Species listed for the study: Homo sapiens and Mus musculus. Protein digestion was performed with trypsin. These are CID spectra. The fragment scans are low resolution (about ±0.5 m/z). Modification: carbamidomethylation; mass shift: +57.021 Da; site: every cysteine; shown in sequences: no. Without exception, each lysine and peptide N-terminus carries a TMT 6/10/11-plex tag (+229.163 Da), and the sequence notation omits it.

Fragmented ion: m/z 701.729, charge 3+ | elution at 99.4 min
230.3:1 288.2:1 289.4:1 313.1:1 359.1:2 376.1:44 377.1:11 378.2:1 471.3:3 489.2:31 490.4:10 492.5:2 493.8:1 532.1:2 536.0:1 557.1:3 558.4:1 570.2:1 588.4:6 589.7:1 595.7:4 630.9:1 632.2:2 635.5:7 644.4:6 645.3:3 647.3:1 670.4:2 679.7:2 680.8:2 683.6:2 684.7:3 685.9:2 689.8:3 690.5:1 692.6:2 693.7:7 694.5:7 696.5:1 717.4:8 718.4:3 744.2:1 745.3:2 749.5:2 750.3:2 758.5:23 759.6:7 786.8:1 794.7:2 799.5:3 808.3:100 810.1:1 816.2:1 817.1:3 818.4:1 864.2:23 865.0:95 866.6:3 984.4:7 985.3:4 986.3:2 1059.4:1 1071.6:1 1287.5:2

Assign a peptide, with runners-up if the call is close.
QAQSPSGVSSEVEVLK, probability 99%

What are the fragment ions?
376.1 [y1], 377.1 [y1 M+1], 471.3 [y2-H2O], 489.2 [y2], 490.4 [y2 M+1], 557.1 [b3], 588.4 [y3], 684.7 [b12-H2O++], 693.7 [b12++], 717.4 [y4], 718.4 [y4 M+1], 758.5 [b13++], 808.3 [b14++], 864.2 [b15++ or y15-H2O++], 984.4 [b8], 985.3 [b8 M+1], 1287.5 [b11]

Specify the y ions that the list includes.
y1, y2, y3 and y4.